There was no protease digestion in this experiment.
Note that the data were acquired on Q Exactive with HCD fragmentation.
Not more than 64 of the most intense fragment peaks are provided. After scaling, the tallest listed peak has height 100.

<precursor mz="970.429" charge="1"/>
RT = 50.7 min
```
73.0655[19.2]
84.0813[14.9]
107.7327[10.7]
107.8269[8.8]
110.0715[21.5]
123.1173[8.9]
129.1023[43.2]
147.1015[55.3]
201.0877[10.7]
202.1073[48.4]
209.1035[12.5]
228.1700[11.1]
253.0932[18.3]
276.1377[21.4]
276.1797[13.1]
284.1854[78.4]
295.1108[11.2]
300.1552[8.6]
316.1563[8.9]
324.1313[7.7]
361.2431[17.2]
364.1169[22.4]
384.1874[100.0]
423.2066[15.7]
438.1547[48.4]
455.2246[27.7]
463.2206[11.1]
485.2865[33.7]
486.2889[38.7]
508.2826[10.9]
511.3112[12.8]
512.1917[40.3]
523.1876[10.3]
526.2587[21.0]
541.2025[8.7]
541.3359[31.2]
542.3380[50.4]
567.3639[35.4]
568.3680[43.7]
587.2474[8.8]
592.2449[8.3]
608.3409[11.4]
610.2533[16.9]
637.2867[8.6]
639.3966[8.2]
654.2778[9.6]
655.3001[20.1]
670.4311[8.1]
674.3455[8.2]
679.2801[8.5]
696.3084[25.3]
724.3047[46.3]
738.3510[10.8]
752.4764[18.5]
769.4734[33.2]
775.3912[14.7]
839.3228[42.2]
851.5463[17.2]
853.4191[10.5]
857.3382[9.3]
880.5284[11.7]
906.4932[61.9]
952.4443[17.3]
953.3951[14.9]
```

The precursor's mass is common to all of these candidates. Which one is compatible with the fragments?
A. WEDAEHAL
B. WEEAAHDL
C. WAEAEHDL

Which one? B, WEEAAHDL. Matches (b and y ions) = 2 for A, 7 for B and 4 for C.

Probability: 99%
Fragment annotation:
- immonium H, 110.0715
- int AHD, 324.1313
- y3, 384.1874
- y4, 455.2246
- y5, 526.2587
- b5, 587.2474
- y6-H2O, 637.2867
- y6, 655.3001
- a6, 696.3084
- b6, 724.3047
- b7, 839.3228
- p-NH3, 953.3951